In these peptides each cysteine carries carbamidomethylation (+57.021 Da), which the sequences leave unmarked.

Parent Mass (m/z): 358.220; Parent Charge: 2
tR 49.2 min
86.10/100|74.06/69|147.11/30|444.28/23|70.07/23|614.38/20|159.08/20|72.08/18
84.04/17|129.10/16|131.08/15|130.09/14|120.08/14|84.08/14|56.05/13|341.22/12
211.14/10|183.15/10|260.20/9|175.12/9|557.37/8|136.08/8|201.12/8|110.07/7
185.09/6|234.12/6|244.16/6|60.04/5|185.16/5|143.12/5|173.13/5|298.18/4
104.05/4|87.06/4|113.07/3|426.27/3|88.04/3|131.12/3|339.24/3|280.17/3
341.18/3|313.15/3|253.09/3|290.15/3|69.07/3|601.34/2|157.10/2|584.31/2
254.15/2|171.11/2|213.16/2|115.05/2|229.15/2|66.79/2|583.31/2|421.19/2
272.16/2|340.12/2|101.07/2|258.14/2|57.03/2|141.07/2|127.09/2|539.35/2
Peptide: TGLSPIK
Assignment confidence: 80%
Could also be: TGLSPLK (20%)
Leucine and isoleucine cannot be told apart here.
Measured neutral mass: 714.425 Da
What each peak is for the first candidate: 60.04 immonium S; 70.07 immonium P; 74.06 a(1)+; 84.08 immonium K-NH3; 86.10 immonium L/I; 129.10 y(1)-H2O+; 130.09 y(1)-NH3+; 131.08 a(2)+; 141.07 b(2)-H2O+; 143.12 internal GL-CO; 147.11 y(1)+; 157.10 internal SP-CO; 159.08 b(2)+; 171.11 internal GL; 173.13 internal LS-CO; 183.15 internal PI-CO; 185.09 internal SP; 201.12 internal LS; 211.14 internal PI; 244.16 a(3)+; 254.15 b(3)-H2O+; 258.14 internal GLS; 260.20 y(2)+; 272.16 b(3)+; 280.17 internal LSP-H2O; 298.18 internal LSP; 339.24 y(3)-H2O+; 341.18 b(4)-H2O+; 426.27 y(4)-H2O+; 444.28 y(4)+; 539.35 y(5)-H2O+; 557.37 y(5)+; 614.38 y(6)+

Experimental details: Organism: Mus musculus. Sample conditions: genotype: wild type. Proteolysis: trypsin. Acquisition details: instrument Q Exactive Plus, fragmentation HCD.